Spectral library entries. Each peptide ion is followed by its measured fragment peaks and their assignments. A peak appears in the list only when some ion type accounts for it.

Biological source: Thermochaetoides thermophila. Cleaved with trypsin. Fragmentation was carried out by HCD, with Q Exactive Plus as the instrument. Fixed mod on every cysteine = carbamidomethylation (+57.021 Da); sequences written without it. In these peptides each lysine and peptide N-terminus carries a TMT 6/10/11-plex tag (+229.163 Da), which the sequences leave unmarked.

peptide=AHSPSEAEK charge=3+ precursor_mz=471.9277
(576.354 100) y3
(525.297 94) b3
(505.317 80) y2
(438.265 68) b2
(792.429 67) y5
(376.274 64) y1
(705.397 51) y4
(230.170 33) tag ion
(346.189 30) b5-H2O++
(301.206 26) b1
(263.152 26) b3++
(219.636 24) b2++
(355.194 24) b5++
(497.302 24) a3
(507.286 23) b3-H2O
(410.710 22) b6-H2O++
(419.715 21) b6++
(410.270 19) a2
(185.092 17) int. SP
(889.482 16) y6
(110.071 15) H immonium
(687.385 15) y4-H2O
(157.097 14) int. SP-CO
(311.678 14) b4++
(445.243 14) y6++
(774.417 14) y5-H2O
(465.925 12) parent-H2O+++
(487.307 12) y2-H2O
(254.147 12) b3-H2O++
(314.134 9) int. PSE
(167.081 8) int. SP-H2O
(244.157 8) y2-H2O++
(455.234 8) b7++
(296.123 8) int. PSE-H2O
(709.382 7) b5
(838.424 7) b6
(273.212 7) a1
Probability: 99%